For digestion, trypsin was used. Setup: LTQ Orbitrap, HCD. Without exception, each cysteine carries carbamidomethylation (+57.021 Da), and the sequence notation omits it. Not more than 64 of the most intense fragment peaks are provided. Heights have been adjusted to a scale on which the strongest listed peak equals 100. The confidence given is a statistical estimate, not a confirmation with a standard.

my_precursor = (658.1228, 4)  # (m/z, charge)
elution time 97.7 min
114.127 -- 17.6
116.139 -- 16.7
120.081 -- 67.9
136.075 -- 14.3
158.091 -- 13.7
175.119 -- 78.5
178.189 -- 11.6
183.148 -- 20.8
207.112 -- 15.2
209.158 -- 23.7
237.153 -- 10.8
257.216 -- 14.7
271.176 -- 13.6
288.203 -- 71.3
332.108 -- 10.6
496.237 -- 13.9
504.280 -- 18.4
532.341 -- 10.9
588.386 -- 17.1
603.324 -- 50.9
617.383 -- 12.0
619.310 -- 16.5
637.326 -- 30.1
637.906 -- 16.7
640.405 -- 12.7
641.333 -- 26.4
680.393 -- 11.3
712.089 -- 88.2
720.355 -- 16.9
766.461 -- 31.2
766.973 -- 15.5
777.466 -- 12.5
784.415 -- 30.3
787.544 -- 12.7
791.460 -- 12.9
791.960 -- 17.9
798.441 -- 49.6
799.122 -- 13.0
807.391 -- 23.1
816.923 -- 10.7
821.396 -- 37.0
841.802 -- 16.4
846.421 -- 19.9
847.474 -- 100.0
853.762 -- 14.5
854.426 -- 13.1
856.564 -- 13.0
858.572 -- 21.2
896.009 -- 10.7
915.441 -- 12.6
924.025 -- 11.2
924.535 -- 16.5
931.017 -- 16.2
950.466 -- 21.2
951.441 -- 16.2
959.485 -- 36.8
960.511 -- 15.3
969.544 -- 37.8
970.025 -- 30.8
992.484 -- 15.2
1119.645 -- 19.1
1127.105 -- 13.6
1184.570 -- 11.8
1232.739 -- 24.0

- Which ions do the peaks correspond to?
  immonium F at 120.081; y1-NH3 at 158.091; y1 at 175.119; a2 at 209.158; b2 at 237.153; y2-NH3 at 271.176; y2 at 288.203; b5 at 496.237; y4 at 603.324; b12-NH3 2+ at 641.333; y17 3+ at 712.089; y20 3+ at 798.441; y6 at 846.421; y21 3+ at 847.474; y15 2+ at 931.017; y7 at 959.485; y8 at 1119.645; y9 at 1232.739

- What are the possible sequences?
  [Dimethyl:2H(4)]-GFGSDLK[Dimethyl:2H(4)]NSQEAVLK[Dimethyl:2H(4)]LQDWELR
ID confidence: 90%
Next best: none

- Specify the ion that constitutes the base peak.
  m/z 847.474: y21 3+, the last 21 residues (FGSDLKNSQEAVLKLQDWELR), charge 3+.

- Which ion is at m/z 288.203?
  m/z 288.203 is assigned as y2, that is, the last 2 residues (LR), charge 1+.

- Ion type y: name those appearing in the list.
  y1, y2, y4, y6, y7, y8, y9, y15, y17, y20 and y21.

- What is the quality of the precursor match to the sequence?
  The theoretical m/z is 658.1239, which gives an error of -1.7 ppm.